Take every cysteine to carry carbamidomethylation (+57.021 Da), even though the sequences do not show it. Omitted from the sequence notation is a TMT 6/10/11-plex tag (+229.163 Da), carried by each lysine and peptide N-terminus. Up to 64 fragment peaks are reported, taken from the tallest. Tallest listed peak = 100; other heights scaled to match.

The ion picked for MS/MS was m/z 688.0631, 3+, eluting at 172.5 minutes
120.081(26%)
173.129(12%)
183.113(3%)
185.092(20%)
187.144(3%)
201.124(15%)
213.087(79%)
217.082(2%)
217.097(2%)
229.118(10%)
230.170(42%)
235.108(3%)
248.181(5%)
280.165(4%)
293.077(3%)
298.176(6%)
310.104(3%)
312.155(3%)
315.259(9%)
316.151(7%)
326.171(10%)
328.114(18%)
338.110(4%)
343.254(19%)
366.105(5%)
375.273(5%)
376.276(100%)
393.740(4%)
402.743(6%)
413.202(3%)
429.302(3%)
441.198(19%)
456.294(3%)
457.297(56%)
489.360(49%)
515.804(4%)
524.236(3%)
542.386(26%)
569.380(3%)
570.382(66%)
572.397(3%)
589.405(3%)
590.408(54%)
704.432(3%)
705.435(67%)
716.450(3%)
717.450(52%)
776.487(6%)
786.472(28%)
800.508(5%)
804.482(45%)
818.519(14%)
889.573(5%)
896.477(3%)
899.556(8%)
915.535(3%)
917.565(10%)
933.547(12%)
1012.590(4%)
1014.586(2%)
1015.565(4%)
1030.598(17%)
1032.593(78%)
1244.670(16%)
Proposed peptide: LNLFSLDPDIDTLK
Match probability: 99%
Competing matches: nothing close
Molecular formula: C89[13C]8H158N18[15N]2O28 | Calculated mass: 2061.1764 Da | Precursor mass error: -4.3 ppm | Matched intensity: 94% | Bond coverage: 13 of 13 | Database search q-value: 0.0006 | Source protein: Dedicator of cytokinesis protein 10 (DOCK10, Q96BY6) | Protein positions: 357-370 | Protein's organism: Homo sapiens | Neutral mass: 2061.167 Da
Peak assignments:
ion	m/z
y1	376.276
internal-DP	213.087
b7	1032.593
y4	705.435
b3	570.382
b2	457.297
y3	590.408
b4	717.450
y2	489.360
b5	804.482
whole tag	230.170
b5-H2O	786.472
imm F	120.081
a3	542.386
internal-DP-CO	185.092
internal-LDPD	441.198
b1	343.254
internal-DPD	328.114
y7	1030.598
b9	1244.670
internal-SL	201.124
y5	818.519
y6	933.547
internal-SL-CO	173.129
b6	917.565
internal-LD	229.118
internal-LDP	326.171
a1	315.259
b6-H2O	899.556
internal-SLD	316.151
a5	776.487
y5-H2O	800.508
a6	889.573
y7-H2O	1012.590
y7²⁺	515.804
b7-NH3	1015.565
y3-H2O	572.397
internal-SLDP	413.202
internal-FS	235.108
a2	429.302
y6-H2O	915.535
internal-SL-H2O	183.113
internal-FS-H2O	217.097
internal-DT	217.082
b7-H2O	1014.586

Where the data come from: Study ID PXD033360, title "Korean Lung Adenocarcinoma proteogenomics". Species of origin: Homo sapiens. Digestion was done with trypsin. Fragment spectra were generated by HCD and measured on Q Exactive.